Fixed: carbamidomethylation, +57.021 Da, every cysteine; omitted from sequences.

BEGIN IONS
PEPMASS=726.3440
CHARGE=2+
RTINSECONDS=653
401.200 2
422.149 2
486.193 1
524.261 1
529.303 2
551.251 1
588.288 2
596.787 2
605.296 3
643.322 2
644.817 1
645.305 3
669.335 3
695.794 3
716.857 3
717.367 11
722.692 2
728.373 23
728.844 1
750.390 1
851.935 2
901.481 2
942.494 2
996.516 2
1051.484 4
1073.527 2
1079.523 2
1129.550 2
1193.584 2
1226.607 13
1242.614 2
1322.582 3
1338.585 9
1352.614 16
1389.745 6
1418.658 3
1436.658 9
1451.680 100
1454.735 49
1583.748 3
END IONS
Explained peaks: [(401.200, "y4"), (529.303, "y5 +K"), (596.787, "y10(2+)"), (1352.614, "y11 +C"), (1051.484, "b8"), (588.288, "y10-NH3(2+)"), (1451.680, "parent")]
Hits:
1) VCFNCNKKPGDL, probability 0.90
Mods: only the fixed ones
Formula: C61H98N18O19S2
Monoisotopic mass: 1450.6697 Da
Error: +2.6 ppm
Matched intensity: 43%
Cleavages seen: 4 of 11
Observed mass: 1450.673 Da
Stretches of unproven order: F3-K7, P9-L12

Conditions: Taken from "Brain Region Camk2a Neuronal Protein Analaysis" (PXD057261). Sample organism: Mus musculus. Conditions of this sample: extract: BONCAT-labelled protein enrichment (DBCO beads). The peptides result from digestion with trypsin. Acquisition was done on timsTOF Pro.